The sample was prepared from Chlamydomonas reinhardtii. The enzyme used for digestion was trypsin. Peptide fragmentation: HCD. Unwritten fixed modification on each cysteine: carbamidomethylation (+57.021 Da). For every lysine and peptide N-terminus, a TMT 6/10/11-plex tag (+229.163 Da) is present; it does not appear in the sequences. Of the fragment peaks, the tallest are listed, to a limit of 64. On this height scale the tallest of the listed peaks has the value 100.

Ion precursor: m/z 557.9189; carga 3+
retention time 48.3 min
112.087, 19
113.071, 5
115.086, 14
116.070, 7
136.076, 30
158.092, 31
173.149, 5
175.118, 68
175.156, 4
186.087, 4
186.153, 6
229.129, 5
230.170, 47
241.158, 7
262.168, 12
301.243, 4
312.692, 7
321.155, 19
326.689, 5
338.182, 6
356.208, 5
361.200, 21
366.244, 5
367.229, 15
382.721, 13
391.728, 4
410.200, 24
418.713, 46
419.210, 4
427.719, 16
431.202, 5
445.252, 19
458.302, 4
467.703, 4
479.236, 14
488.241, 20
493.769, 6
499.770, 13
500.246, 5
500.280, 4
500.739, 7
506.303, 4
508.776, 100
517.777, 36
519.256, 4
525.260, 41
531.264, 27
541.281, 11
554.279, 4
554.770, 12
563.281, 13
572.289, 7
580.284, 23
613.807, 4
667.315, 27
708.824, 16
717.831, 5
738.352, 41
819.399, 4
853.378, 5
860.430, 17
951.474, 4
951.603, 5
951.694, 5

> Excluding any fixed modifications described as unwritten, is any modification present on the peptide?
Yes, this peptide has phosphorylation on S4.

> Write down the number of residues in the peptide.
A total of 12 residues.

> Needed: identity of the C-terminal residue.
Residue: arginine (R).

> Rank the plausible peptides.
HRES(+79.97)DASGGQYR
Estimated confidence: very high, 99%

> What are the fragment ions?
175.12 [y1], 230.17 [intact tag], 418.71 [b5-H3PO4(2+)], 738.35 [y7], 525.26 [precursor-H3PO4(3+)], 158.09 [y1-NH3], 136.08 [imm. Y], 667.32 [y6], 580.28 [y5], 361.20 [b4-H3PO4(2+)], 321.16 [y2-NH3], 112.09 [imm. R-NH3], 367.23 [b1], 262.17 [b2(2+)], 554.77 [b9-H3PO4(2+)], 338.18 [y2], 853.38 [y8], 326.69 [b3(2+)], 506.30 [b2-NH3], 467.70 [b5(2+)], 186.09 [internal GQ]

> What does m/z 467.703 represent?
For m/z 467.703, the assignment is b5(2+): the first 5 residues (HRESD), charge 2+.

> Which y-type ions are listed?
y1, y2, y5, y6, y7 and y8.

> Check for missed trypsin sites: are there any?
1, located after R2.

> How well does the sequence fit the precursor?
The computed m/z is 557.9194; the error is therefore -1.0 ppm.